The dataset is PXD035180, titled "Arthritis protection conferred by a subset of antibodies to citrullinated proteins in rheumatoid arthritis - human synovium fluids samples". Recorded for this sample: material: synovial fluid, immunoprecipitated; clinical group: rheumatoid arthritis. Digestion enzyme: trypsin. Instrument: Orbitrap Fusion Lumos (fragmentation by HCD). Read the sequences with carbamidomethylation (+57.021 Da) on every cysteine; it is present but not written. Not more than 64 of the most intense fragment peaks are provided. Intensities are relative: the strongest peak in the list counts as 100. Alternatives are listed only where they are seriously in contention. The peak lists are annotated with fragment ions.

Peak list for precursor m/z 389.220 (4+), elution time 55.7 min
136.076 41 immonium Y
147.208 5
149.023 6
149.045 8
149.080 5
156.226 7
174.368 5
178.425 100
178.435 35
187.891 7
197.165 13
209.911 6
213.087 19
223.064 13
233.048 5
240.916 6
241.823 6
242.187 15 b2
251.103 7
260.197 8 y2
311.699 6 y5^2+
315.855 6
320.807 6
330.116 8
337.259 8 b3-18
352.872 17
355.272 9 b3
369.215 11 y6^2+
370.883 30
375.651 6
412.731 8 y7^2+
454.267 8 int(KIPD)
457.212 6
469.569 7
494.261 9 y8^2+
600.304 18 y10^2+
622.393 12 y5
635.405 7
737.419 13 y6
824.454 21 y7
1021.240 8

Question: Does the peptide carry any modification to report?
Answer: Nope.

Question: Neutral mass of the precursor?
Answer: It comes to 1552.851 Da, via (m/z − 1.00728) × 4.

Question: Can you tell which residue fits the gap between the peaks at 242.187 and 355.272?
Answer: Spacing 113.085 -> leucine or isoleucine (L/I), residue mass 113.084.

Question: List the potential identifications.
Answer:
- IKIPDYSDSFKIK (near certain, 99%)

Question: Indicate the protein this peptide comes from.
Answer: Bactericidal permeability-increasing protein (BPI, P17213), residues 63 to 75.

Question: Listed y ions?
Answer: y2, y5, y6, y7, y8 and y10.